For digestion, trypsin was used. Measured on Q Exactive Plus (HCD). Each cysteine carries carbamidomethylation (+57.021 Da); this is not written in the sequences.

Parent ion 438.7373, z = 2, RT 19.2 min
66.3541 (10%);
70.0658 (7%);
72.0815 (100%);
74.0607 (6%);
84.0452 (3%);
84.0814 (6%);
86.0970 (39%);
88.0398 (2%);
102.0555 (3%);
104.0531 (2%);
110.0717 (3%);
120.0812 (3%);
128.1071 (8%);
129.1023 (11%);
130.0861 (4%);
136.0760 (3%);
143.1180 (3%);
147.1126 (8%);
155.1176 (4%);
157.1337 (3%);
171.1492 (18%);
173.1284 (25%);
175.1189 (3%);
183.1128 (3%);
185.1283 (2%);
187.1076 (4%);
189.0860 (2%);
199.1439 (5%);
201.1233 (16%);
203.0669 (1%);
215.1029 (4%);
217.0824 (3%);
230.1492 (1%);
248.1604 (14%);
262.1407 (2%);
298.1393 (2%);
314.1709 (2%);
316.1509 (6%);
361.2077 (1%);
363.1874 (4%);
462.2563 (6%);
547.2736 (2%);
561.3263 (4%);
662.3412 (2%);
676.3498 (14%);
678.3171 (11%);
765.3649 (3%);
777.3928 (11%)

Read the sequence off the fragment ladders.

The precursor at m/z 438.7373, charge 2+, has a neutral mass of 875.460 Da.

y ladder from the C-terminus, baseline water + proton = 19.018:
y1 147.1126: +128.0948 = K
y2 248.1604: +101.0478 = T
y3 363.1874: +115.0270 = D
y4 462.2563: +99.0689 = V
y5 561.3263: +99.0700 = V
y6 676.3498: +115.0235 = D
y7 777.3928: +101.0430 = T
Subtracting the last y ion from MH+: 99.07 = V

b fragments, read from the N-terminus, starting with one proton (1.007):
b2 201.1233: +200.1160 = possibly L/I + S, or T + V (order not shown)
b3 316.1509: +115.0276 = D

Matched peptide: VTDVVDTK. Calculated mass: 875.460 Da.

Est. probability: 99%
Assignments:
72.0815  imm(V)
173.1284  a_2
171.1492  int VV-CO
201.1233  b_2
248.1604  y_2
676.3498  y_6
777.3928  y_7
129.1023  y_1-H2O
147.1126  y_1
84.0814  imm(K-NH3)
74.0607  imm(T)
462.2563  y_4
316.1509  b_3
199.1439  int VV
187.1076  int DV-CO
215.1029  int DV
363.1874  y_3
561.3263  y_5
130.0861  y_1-NH3
183.1128  b_2-H2O
217.0824  int TD
88.0398  imm(D)
298.1393  b_3-H2O
314.1709  int DVV
189.0860  int TD-CO
230.1492  y_2-H2O